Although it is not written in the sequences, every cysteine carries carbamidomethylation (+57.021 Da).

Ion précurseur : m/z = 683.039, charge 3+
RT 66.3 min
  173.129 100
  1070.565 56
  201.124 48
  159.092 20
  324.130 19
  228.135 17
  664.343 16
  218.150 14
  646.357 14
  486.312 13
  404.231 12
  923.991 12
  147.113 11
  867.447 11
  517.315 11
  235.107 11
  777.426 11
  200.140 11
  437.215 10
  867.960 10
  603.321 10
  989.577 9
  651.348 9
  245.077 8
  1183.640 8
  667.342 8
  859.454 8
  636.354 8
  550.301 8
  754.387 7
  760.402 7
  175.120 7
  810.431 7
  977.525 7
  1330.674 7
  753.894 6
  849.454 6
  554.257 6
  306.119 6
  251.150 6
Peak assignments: 147.113 is y1, 218.150 is y2, 404.231 is y3, 517.315 is y4, 646.357 is y5, 859.454 is y7, 1070.565 is y9, 1183.640 is y10, 753.894 is y13²⁺, 810.431 is y14²⁺, 867.447 is y15²⁺, 923.991 is y16²⁺, 201.124 is b2, 977.525 is b9, 200.140 is y2-H2O, 173.129 is a2, 228.135 is int LN, 251.150 is int HL, 306.119 is int GEH-H2O, 324.130 is int GEH, 437.215 is int LGEH, 554.257 is int PNNVE, 667.342 is int PNNVEL, 159.092 is imm. W
Peptide: SLLNLGEHLPNNVELWAK (near certain, 99%)
Mods: none
Molecular formula: C93H147N25O27
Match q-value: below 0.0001
Precursor neutral mass: 2046.095 Da
Residues the ladder does not order: S1-L2, G6-H8, P10-N11, N12-V13

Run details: The protease used was trypsin. Peptide fragmentation: HCD.